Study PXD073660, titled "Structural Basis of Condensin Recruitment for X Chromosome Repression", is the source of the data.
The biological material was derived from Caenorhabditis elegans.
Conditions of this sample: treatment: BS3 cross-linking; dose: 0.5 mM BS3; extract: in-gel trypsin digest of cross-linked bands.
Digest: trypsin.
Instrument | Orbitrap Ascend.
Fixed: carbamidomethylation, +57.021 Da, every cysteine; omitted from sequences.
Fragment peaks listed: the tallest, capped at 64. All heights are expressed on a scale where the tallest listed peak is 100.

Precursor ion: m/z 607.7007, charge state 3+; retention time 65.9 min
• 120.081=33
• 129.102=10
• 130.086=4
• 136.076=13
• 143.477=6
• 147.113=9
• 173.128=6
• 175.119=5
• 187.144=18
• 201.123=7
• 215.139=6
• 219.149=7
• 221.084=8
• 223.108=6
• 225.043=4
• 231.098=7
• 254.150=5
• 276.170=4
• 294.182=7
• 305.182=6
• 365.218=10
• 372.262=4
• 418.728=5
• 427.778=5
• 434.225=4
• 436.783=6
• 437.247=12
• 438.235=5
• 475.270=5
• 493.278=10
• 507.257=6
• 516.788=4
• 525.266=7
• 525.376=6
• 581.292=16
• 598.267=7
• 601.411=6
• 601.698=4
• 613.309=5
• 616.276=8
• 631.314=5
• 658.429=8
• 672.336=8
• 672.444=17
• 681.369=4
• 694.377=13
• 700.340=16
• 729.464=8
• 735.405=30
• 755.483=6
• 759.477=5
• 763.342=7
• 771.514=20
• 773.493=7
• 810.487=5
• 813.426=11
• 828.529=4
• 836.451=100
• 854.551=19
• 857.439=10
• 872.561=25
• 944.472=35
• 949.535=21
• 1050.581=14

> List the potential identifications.
VFKLIAVTITEIQAFK
Chance of being right: 0.99
Other contenders: none

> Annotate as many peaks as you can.
y1 (147.113), y2 (294.182), y3 (365.218), y4 (493.278), y6 (735.405), y7 (836.451), y7^2+ (418.728), y8 (949.535), y8^2+ (475.270), y9 (1050.581), b5 (601.411), b6 (672.444), b7 (771.514), b8 (872.561), b8^2+ (436.783), y1-H2O (129.102), y1-NH3 (130.086), y2-H2O (276.170), y9-H2O^2+ (516.788), b8-H2O (854.551), b8-H2O^2+ (427.778), a2 (219.149), parent-H2O^3+ (601.698), int(VT-CO) (173.128), int(TI-CO) (187.144), int(VT) (201.123), int(TI) (215.139), int(TE) (231.098), immonium F (120.081)

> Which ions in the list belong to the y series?
y1, y2, y3, y4, y6, y7, y8 and y9.

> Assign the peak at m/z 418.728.
That's y7^2+ at m/z 418.728, in other words the last 7 residues (TEIQAFK), charge 2+.

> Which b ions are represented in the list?
b5, b6, b7 and b8.

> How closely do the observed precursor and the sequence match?
Against the calculated m/z of 607.7010, the error is -0.5 ppm.